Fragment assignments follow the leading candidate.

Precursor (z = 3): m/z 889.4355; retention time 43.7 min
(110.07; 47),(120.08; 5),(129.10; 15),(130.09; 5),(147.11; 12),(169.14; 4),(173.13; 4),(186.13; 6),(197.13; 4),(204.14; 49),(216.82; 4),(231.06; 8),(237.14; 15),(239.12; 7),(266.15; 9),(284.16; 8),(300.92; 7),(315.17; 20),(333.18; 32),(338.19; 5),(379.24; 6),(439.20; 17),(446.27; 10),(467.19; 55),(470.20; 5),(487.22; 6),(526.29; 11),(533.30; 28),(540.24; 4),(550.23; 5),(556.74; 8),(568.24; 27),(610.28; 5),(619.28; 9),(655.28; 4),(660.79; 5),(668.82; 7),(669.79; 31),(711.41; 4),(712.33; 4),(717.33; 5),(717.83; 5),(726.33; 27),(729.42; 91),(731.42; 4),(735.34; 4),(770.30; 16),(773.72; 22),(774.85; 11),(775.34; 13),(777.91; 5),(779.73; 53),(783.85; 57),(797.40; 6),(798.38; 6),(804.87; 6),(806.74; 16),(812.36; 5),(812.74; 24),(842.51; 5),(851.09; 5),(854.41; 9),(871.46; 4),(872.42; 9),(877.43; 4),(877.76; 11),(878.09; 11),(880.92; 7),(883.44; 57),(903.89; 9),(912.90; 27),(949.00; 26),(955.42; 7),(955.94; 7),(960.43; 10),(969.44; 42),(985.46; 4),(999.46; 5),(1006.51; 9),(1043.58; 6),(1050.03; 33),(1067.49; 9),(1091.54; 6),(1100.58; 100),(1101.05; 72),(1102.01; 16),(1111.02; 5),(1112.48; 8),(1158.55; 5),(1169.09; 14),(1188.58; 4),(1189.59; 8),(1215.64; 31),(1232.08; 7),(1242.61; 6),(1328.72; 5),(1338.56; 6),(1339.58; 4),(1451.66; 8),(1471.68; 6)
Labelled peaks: H immonium (110.07), y1-H2O (129.10), y1-NH3 (130.09), y1 (147.11), int(PV-CO) (169.14), y2-H2O (186.13), int(PV) (197.13), y2 (204.14), b2 (231.06), int(VH) (237.14), int(HT) (239.12), int(PVS-H2O) (266.15), int(PVS) (284.16), y3-H2O (315.17), y3 (333.18), int(VHT) (338.19), a4 (439.20), y4 (446.27), b4 (467.19), int(PVSIE) (526.29), y5 (533.30), b5-H2O (550.23), b10^2 (556.74), b5 (568.24), b6 (655.28), b12-H2O^2 (660.79), b12^2 (669.79), y7-H2O (711.41), b13-H2O^2 (717.33), b13-H2O^2+i (717.83), b13^2 (726.33), y7 (729.42), b7 (770.30), b14-NH3^2 (775.34), y15^2 (777.91), y22^3 (779.73), b14^2 (783.85), b15^2 (812.36), y8 (842.51), y24^3 (851.09), prec-H2O^3 (883.44), b17-H2O^2 (903.89), b17^2 (912.90), y18^2 (949.00), b18-H2O^2 (960.43), b18^2 (969.44), y19^2 (1006.51), y10 (1043.58), y20^2 (1050.03), b20^2 (1067.49), y21-H2O^2 (1091.54), b21-H2O^2 (1102.01), b21^2 (1111.02), b10 (1112.48), b22-H2O^2 (1158.55), y22^2 (1169.09), y12 (1215.64), b23^2 (1232.08), y13 (1328.72), b13 (1451.66)
Ranking: {"DDVHTSDGREPEIN[Deamidated]GSNIPVSIEGK": "confident, 99%"}
Elemental formula: C110H176N32O45; Monoisotopic mass: 2665.2467 Da; Bond coverage: 19 of 24; Protein: Bifunctional protein PyrR (pyrR, A0AAW9JTK8); Residues: 76-100; Observed mass: 2665.285 Da

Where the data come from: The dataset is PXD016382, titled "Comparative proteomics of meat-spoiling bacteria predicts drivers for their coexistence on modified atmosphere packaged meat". Digest: trypsin. MS2 spectra: HCD, acquired on Q Exactive HF-X.